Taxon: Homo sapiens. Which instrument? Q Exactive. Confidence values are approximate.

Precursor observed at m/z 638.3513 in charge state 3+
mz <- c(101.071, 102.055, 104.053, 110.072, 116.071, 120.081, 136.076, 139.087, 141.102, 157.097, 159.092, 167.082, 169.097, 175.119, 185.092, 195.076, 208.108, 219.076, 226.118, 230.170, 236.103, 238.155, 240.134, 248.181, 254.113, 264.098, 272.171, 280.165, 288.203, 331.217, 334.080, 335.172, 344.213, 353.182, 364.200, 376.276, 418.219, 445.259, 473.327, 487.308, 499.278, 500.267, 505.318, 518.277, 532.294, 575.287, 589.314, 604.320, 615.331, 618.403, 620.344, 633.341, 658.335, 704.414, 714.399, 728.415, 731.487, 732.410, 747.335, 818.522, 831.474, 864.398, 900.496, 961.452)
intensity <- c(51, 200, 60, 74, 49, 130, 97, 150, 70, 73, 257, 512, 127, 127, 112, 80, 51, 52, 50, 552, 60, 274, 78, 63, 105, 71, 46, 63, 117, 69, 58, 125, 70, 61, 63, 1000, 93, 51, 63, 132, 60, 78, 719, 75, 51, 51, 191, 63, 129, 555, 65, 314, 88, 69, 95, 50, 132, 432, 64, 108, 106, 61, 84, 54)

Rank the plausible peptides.
(tmt)-NTSTVVS(ph)PSLLEK(tmt) (confidence 98%)

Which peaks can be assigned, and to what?
376.28 (y1), 505.32 (y2), 618.40 (y3), 230.17 (intact tag), 167.08 (internal PS-H2O), 732.41 (b5), 633.34 (b4), 102.06 (E immonium), 731.49 (y4), 487.31 (y2-H2O), 615.33 (b4-H2O), 185.09 (internal PS), 818.52 (y5), 831.47 (b6), 714.40 (b5-H2O), 900.50 (b7-H3PO4), 157.10 (internal PS-CO), 344.21 (b1), 704.41 (a5), 445.26 (b2), 532.29 (b3)

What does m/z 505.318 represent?
What appears at m/z 505.318 is y2, namely the last 2 residues (EK), charge 1+.

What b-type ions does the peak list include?
b1, b2, b3, b4, b5 and b6.